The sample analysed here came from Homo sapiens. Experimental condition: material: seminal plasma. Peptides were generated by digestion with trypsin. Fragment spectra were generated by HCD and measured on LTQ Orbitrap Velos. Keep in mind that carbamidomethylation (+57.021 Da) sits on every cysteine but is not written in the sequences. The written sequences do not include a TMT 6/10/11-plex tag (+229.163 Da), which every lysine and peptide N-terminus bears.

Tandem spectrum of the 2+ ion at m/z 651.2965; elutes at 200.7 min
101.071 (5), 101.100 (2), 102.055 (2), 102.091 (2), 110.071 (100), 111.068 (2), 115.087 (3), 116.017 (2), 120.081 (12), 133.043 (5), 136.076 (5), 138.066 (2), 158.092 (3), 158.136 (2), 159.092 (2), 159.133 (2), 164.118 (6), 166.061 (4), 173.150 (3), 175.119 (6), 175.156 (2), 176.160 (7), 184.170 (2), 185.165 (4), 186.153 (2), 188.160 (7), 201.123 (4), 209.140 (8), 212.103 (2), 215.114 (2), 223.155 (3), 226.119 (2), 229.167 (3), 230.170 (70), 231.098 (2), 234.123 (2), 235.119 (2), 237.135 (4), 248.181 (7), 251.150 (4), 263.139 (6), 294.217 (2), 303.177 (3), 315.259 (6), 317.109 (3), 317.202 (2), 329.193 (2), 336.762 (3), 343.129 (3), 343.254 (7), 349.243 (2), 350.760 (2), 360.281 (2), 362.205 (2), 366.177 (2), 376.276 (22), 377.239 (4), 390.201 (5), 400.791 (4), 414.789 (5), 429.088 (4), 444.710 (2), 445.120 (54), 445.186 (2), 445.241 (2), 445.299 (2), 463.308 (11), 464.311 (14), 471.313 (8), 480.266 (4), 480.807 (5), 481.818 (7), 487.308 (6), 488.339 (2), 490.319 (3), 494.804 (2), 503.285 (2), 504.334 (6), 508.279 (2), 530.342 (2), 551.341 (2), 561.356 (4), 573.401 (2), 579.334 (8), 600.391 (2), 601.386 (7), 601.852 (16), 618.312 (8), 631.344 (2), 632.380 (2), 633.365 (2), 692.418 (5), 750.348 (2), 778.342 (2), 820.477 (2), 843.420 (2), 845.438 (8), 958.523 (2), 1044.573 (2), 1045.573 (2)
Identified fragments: -
Putative peptide: no peptide assigned
Neutral mass: 1300.578 Da